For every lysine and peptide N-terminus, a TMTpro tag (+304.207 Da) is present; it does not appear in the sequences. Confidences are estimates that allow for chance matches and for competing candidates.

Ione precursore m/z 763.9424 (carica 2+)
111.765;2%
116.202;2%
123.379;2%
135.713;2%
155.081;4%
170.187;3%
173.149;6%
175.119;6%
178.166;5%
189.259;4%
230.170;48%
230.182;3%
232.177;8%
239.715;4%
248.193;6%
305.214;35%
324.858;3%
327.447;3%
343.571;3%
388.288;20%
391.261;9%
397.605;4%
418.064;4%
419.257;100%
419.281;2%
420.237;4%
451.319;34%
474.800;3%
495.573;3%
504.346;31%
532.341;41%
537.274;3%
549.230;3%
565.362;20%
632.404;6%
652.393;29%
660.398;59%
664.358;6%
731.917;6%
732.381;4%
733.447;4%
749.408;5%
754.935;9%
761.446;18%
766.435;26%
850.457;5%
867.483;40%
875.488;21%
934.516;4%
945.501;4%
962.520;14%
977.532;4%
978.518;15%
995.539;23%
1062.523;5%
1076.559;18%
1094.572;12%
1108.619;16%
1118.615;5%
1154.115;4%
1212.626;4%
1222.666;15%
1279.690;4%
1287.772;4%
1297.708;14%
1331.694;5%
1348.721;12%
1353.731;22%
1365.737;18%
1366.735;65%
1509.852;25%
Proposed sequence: NIQTNSNK
How sure: near certain, 99%
Chemical formula: C52[13C]14H113N15[15N]4O21
Calculated monoisotopic mass: 1525.8710 Da
Precursor error: -0.5 ppm
Intensity explained: 60%
Protein's organism: Mus musculus
Peak assignments: 419.26 -> b1 | 660.40 -> b3 | 532.34 -> b2 | 867.48 -> y5 | 305.21 -> tag ion | 451.32 -> y1 | 504.35 -> a2 | 652.39 -> y3 | 766.44 -> y4 | 995.54 -> y6 | 875.49 -> b5 | 565.36 -> y2 | 761.45 -> b4 | 1076.56 -> b7 | 1108.62 -> y7 | 978.52 -> y6-17 | 962.52 -> b6 | 754.94 -> p-18(2+) | 391.26 -> a1 | 632.40 -> a3 | 749.41 -> y4-17 | 850.46 -> y5-17 | 945.50 -> b6-17 | 977.53 -> y6-18 | 733.45 -> a4

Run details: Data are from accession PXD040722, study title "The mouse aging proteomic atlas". The sample comes from Mus musculus. Tissue pulverised in liquid nitrogen; whole-tissue lysate in Laemmli buffer or low-soluble fraction after SDS/water washes; S-Trap trypsin digestion, TMT16plex labelling, high-pH RP fractionation; nano-LC C18 on Orbitrap Fusion Lumos, positive DDA. The sample: strain: C57BL/6J; genotype: wild type; mixed in run: ages 6, 15, 24 and 30 months. Protein digestion was performed with trypsin. Mass spectrometer: Orbitrap Fusion Lumos.